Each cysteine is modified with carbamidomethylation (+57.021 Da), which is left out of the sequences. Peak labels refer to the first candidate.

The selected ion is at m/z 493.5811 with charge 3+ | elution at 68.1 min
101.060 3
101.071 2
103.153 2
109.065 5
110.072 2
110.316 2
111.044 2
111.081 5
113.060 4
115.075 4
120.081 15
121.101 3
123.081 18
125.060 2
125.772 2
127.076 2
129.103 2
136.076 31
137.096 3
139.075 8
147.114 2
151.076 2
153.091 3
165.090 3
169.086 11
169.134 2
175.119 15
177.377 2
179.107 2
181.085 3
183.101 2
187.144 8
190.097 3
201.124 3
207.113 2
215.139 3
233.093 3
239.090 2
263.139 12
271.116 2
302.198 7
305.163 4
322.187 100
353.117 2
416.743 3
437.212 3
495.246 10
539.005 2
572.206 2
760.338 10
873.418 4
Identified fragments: y1 +R 175.119 | y2 +F 322.187 | y3 +D 437.212 | y6 +GEH 760.338 | y7 +I 873.418 | y2-NH3 305.163 | int LT-CO 187.144 | int LT 215.139 | immonium H 110.072 | immonium F 120.081 | immonium Y 136.076
Leading candidate: YDLTIIGEHDFR (high, 90%)
PTMs: none; Formula: C67H99N17O21; Calculated monoisotopic mass: 1477.7201 Da; Precursor error: +0.9 ppm; Protein: Prephenate dehydratase domain-containing protein (PTTT1_LOCUS40506, A0A8J9SFD8); Taxon: Phaeodactylum tricornutum

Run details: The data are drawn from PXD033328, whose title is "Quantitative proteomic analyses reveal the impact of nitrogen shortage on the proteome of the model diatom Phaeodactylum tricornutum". Organism(s): Phaeodactylum tricornutum. 20 µg protein stacked in NuPAGE gel, in-gel trypsin digestion, tip-based strong cation exchange into 4 fractions, C18 desalting; nanoLC (Reprosil C18, 140 min gradient) on Q Exactive HF, data-dependent MS/MS. The digest was prepared with trypsin. Recorded with HCD fragmentation (instrument: Q Exactive HF).